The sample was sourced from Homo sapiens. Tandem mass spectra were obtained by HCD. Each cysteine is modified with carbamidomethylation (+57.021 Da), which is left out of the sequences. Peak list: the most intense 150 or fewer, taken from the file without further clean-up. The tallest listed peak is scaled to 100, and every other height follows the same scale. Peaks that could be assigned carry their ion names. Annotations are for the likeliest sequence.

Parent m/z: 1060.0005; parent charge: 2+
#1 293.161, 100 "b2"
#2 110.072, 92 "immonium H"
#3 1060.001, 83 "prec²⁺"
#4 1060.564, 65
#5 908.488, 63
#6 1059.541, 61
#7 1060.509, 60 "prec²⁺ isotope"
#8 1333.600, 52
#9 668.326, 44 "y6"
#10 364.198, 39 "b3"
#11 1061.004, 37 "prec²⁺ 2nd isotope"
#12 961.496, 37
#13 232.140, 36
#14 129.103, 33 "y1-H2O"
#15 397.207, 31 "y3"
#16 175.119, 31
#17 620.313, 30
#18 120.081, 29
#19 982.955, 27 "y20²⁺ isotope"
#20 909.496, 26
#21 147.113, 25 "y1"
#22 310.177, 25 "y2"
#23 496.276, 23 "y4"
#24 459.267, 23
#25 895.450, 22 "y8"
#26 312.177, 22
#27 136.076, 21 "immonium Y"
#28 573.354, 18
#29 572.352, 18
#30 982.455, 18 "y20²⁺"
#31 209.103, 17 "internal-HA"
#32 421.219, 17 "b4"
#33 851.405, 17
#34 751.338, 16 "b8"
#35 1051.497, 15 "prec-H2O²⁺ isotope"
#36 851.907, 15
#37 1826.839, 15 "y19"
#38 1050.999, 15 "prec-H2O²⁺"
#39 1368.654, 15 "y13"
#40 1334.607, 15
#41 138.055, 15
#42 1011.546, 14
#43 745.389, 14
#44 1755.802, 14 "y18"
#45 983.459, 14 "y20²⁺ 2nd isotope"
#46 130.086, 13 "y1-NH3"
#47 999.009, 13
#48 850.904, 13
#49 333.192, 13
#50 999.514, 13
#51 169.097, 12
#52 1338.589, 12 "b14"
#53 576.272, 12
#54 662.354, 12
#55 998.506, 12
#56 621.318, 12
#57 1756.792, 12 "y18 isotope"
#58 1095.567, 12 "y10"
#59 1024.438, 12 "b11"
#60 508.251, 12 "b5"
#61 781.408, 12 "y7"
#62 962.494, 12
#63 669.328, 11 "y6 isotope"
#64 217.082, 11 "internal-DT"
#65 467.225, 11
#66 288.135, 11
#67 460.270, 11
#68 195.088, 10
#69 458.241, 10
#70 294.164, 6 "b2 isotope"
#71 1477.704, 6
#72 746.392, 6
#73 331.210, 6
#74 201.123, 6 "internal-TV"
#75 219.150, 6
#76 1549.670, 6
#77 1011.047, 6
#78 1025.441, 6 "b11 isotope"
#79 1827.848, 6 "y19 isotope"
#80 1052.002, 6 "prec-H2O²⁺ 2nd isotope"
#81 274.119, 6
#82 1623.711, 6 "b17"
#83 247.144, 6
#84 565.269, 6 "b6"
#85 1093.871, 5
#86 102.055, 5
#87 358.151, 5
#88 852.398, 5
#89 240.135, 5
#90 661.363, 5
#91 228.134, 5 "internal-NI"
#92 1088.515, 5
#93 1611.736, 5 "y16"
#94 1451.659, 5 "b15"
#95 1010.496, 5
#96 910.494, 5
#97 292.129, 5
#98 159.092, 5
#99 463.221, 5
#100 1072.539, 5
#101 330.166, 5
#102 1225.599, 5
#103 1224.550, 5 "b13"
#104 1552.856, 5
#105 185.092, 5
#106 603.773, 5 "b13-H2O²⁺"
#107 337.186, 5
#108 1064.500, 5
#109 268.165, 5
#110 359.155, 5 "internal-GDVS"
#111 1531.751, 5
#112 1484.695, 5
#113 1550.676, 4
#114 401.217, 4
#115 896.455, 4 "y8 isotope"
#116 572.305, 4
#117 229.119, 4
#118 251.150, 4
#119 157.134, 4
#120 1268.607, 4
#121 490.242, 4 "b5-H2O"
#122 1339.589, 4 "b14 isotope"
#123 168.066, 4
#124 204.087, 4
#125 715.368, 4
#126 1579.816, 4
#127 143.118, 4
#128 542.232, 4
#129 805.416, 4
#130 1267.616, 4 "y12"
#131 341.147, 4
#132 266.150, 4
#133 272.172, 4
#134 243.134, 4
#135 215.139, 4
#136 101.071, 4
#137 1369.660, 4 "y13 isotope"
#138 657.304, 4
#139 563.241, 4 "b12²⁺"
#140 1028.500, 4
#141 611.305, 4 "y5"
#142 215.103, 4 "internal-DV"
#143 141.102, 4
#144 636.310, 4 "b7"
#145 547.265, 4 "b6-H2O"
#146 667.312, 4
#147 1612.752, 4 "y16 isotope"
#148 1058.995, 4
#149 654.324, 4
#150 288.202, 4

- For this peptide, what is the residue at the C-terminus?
  K = lysine.

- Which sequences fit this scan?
  (ac)-LHAGSGADTGDTVNIGDVSYK - 0.99